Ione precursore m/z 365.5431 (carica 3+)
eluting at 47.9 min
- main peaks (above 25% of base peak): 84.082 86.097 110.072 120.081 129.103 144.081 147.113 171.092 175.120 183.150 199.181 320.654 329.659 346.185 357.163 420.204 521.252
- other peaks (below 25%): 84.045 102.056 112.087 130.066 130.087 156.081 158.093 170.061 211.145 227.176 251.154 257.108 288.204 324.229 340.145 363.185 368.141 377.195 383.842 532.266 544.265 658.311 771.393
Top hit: PLLLHTGMGR [high]
PTMs: none
Calculated mass: 1093.6066 Da
Error: +0.8 ppm
Backbone bonds with an ion: 7 of 9
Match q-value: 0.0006
Protein: NIF3-like protein 1 (NIF3L1, Q9GZT8)
Protein positions: 243-252
Order not shown by the fragments: P1-L2, M8-G9
Fragment annotation:
175.120,y1
363.185,y3
420.204,y4
521.252,y5
658.311,y6
329.659,y6(2+)
771.393,y7
211.145,b2
324.229,b3
158.093,y1-NH3
320.654,y6-H2O(2+)
377.195,y7-H2O(2+)
183.150,a2
199.181,int(LL-CO)
227.176,int(LL)
86.097,imm. L/I
110.072,imm. H
112.087,imm. R-NH3

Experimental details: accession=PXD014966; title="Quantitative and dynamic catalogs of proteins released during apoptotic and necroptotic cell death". This one is from Homo sapiens. Conditions of this sample: time: 7 h; method: label-free. enzyme=trypsin. Method used for fragmentation: HCD.